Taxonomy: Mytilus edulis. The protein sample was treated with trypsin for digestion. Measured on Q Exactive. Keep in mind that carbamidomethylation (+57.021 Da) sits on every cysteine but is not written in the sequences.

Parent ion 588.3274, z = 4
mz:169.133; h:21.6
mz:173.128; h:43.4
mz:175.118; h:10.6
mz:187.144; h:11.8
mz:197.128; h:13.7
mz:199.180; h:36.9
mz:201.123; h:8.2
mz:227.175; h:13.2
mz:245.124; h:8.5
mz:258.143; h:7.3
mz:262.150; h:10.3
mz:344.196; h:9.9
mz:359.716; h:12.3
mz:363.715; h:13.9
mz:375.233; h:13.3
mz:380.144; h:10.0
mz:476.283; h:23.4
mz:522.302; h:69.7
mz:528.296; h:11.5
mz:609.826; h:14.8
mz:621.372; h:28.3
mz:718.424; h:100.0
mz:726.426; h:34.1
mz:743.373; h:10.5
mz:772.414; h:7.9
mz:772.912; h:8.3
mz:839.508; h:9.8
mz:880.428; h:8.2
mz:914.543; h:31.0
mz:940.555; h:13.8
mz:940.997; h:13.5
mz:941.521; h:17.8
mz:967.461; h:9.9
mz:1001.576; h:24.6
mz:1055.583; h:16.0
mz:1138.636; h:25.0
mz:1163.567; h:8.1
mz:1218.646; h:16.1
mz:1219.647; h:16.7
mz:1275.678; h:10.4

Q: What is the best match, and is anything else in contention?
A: ILGSVSEYILHHSPVPVFISR
Confidence: almost certain

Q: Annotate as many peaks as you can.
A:
m/z 175.118: y1
m/z 262.150: y2
m/z 375.233: y3
m/z 522.302: y4
m/z 621.372: y5
m/z 718.424: y6
m/z 359.716: y6 2+
m/z 914.543: y8
m/z 1001.576: y9
m/z 1138.636: y10
m/z 940.997: y16 2+
m/z 227.175: b2
m/z 245.124: y2-NH3
m/z 199.180: a2
m/z 169.133: PV-CO internal
m/z 173.128: IS-CO internal
m/z 197.128: PV internal
m/z 201.123: IS internal
m/z 258.143: LGS internal
m/z 344.196: PVF internal
m/z 380.144: SEY internal

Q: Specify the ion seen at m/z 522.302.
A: m/z 522.302 is identified as y4, representing the last 4 residues (FISR), charge 1+.